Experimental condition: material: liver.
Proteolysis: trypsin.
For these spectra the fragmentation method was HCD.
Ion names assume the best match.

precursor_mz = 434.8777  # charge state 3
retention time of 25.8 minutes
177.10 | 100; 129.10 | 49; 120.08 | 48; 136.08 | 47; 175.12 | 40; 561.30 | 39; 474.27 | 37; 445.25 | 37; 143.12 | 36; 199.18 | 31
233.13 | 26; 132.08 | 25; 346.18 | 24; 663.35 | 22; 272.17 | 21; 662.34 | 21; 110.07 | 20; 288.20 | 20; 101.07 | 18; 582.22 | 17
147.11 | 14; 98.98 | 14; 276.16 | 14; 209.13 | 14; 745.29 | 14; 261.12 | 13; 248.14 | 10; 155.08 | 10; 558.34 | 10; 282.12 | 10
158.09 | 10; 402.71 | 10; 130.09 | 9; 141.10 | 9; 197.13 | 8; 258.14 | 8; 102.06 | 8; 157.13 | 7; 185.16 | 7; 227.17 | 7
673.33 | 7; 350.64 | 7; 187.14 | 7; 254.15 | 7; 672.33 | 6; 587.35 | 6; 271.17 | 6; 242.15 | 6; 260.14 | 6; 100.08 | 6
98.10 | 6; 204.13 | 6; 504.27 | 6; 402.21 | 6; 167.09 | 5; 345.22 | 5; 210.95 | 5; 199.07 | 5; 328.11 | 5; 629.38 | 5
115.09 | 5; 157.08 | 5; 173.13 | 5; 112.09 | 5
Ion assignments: 101.07: imm(Q), 110.07: imm(H), 112.09: imm(R-17), 136.08: imm(Y), 158.09: y1-17, 175.12: y1, 282.12: b2, 346.18: y3, 445.25: y4, 558.34: y5, 582.22: b5, 745.29: b6
Candidate: [+57.0215]-SHGQDYLVGNR (50%); or SH[+57.0215]GQDYLVGNR (20%)
Same sequence; the site is what is uncertain.
Neutral mass: 1301.611 Da